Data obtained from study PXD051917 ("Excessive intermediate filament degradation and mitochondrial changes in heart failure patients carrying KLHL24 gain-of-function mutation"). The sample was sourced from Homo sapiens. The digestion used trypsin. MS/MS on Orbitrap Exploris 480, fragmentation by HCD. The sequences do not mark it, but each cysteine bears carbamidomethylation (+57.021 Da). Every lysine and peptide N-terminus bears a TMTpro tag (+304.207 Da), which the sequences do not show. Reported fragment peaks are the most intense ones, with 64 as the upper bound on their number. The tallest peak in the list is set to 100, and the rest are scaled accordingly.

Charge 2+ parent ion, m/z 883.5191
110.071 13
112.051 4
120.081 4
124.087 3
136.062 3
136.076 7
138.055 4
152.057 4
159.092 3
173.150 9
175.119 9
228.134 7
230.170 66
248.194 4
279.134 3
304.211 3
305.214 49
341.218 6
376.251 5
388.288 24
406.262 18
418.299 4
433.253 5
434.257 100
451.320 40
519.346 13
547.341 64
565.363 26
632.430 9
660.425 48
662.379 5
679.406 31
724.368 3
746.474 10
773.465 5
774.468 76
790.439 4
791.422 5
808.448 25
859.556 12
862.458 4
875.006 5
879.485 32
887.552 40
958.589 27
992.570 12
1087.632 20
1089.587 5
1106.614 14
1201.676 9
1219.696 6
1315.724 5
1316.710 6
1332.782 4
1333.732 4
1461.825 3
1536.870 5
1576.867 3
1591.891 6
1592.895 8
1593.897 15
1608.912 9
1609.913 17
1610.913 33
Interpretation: ELLNLAENNK
Estimated probability: 99%
Monoisotopic mass: 1765.0231 Da; Intensity explained: 71%; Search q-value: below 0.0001; Protein match: Deoxyribonuclease TATDN1 (TATDN1, Q6P1N9); Position in protein: 95-104; Species: Homo sapiens
Assignments:
228.134 → LN internal
305.214 → intact tag
341.218 → LLN internal
406.262 → a1
434.257 → b1
451.320 → y1
519.346 → a2
547.341 → b2
565.363 → y2
632.430 → a3
660.425 → b3
662.379 → y3-NH3
679.406 → y3
746.474 → a4
774.468 → b4
790.439 → y4-H2O
791.422 → y4-NH3
808.448 → y4
859.556 → a5
862.458 → y5-NH3
875.006 → prec-NH3++
879.485 → y5
887.552 → b5
958.589 → b6
992.570 → y6
1087.632 → b7
1089.587 → y7-NH3
1106.614 → y7
1201.676 → b8
1219.696 → y8
1315.724 → b9
1332.782 → y9